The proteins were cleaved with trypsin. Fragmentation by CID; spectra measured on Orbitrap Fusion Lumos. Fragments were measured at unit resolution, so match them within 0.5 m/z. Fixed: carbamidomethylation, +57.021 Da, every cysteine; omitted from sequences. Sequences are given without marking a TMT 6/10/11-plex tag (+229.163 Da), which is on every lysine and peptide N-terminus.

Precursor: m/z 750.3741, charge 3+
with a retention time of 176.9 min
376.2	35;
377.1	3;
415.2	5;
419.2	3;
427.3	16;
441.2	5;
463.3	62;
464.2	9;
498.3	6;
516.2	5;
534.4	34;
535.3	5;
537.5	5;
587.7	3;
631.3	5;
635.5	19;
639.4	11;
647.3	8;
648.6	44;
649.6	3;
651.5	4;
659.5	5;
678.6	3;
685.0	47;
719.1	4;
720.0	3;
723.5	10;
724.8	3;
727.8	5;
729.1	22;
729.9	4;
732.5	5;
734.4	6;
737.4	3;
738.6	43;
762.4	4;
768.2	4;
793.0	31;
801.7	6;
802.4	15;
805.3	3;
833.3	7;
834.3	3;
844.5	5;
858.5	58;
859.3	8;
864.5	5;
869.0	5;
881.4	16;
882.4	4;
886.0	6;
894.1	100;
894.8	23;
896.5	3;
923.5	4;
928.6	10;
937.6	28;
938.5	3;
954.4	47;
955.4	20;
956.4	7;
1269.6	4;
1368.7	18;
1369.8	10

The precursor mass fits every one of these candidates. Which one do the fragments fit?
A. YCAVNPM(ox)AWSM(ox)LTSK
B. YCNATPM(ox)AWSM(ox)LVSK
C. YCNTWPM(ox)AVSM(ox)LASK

Candidate C: YCNTWPM(ox)AVSM(ox)LASK. Counting the matched b and y ions gives 4 for A, 4 for B and 12 for C.

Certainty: 0.99
Labelled peaks:
376.2	y1
463.3	y2
534.4	y3
647.3	y4
881.4	y6
441.2	y6(2+)
648.6	y10(2+)
768.2	b4
954.4	b5
1269.6	b8
635.5	b8(2+)
1368.7	b9
685.0	b9(2+)
858.5	b12(2+)
894.1	b13(2+)
937.6	b14(2+)
516.2	y3-H2O
864.5	y6-NH3
793.0	b11-H2O(2+)
639.4	y10-H2O(2+) or a3
928.6	b14-H2O(2+) or y14(2+)
377.1	y1 isotope
464.2	y2 isotope
882.4	y6 isotope
955.4	b5 isotope
1369.8	b9 isotope